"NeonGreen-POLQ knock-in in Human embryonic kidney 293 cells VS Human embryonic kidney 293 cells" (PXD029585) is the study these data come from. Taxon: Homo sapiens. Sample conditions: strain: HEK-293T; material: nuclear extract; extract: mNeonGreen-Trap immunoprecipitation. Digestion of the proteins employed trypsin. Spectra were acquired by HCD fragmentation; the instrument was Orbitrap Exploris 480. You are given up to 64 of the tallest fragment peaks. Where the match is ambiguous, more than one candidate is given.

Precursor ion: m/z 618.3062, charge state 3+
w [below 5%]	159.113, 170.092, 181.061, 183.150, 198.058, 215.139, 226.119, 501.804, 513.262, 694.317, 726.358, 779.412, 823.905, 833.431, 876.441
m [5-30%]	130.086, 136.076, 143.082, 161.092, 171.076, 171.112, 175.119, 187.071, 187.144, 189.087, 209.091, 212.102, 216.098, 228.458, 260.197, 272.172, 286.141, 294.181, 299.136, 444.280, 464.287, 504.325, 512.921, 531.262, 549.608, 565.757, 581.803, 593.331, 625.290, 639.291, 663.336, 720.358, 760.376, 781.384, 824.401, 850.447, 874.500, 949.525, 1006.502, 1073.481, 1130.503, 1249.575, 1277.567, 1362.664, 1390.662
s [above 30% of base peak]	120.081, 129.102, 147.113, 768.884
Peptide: TSQPNYRPQGMEGFLK (very strong)
PTMs: none | Elemental formula: C81H125N23O25S | Error: +1.6 ppm | Share of listed intensity explained: 61% | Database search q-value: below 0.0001 | Protein's organism: Homo sapiens | Neutral mass: 1851.897 Da
Peak assignments: 120.08 (F immonium), 129.10 (y(1)-H2O), 130.09 (y(1)-NH3), 136.08 (Y immonium), 147.11 (y(1)), 161.09 (a(2)), 171.08 (b(2)-H2O), 187.07 (internal EG), 189.09 (b(2)), 212.10 (internal PN), 216.10 (internal SQ), 226.12 (internal QP), 260.20 (y(2)), 299.14 (b(3)-H2O), 464.29 (y(4)), 581.80 (y(10)++), 593.33 (y(5)), 663.34 (y(11)++), 720.36 (y(12)++), 760.38 (y(13)-NH3++), 768.88 (y(13)++), 781.38 (y(7)), 823.91 (y(14)-H2O++), 824.40 (y(14)-NH3++), 1006.50 (y(9))